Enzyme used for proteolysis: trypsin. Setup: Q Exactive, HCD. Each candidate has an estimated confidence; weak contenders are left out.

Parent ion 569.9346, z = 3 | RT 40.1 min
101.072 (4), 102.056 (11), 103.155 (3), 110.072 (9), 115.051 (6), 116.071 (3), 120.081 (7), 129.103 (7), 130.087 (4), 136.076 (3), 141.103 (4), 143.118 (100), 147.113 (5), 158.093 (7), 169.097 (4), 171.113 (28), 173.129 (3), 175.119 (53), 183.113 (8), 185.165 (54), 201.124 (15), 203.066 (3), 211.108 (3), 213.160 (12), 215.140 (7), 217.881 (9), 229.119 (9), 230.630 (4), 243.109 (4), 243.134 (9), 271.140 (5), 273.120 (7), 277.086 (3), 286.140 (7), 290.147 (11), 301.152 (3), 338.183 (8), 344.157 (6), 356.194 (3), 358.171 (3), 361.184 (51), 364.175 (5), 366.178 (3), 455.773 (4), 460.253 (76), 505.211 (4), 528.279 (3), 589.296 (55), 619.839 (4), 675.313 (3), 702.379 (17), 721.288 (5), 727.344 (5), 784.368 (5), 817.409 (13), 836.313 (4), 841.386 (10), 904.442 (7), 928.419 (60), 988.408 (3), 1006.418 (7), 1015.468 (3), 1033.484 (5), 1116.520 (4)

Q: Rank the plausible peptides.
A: GLDK[GG]M[Oxidation]ESDLEVADR - 99%

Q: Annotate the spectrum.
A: 175.119 [y1]; 290.147 [y2]; 361.184 [y3]; 460.253 [y4]; 230.630 [y4++]; 589.296 [y5]; 702.379 [y6]; 817.409 [y7]; 904.442 [y8]; 1033.484 [y9]; 171.113 [b2]; 286.140 [b3]; 528.279 [b4]; 675.313 [b5]; 1006.418 [b8]; 158.093 [y1-NH3]; 273.120 [y2-NH3]; 344.157 [y3-NH3]; 1015.468 [y9-H2O]; 1116.520 [y10-CH4SO]; 988.408 [b8-H2O]; 143.118 [a2]; 201.124 [int(LD-CO)]; 203.066 [int(SD)]; 215.140 [int(LE-CO)]; 229.119 [int(LD)]; 243.134 [int(LE)]; 277.086 [int(M[Oxidation]E)]; 358.171 [int(DK[GG])]; 505.211 [int(DK[GG]M[Oxidation])]; 102.056 [Imm-E]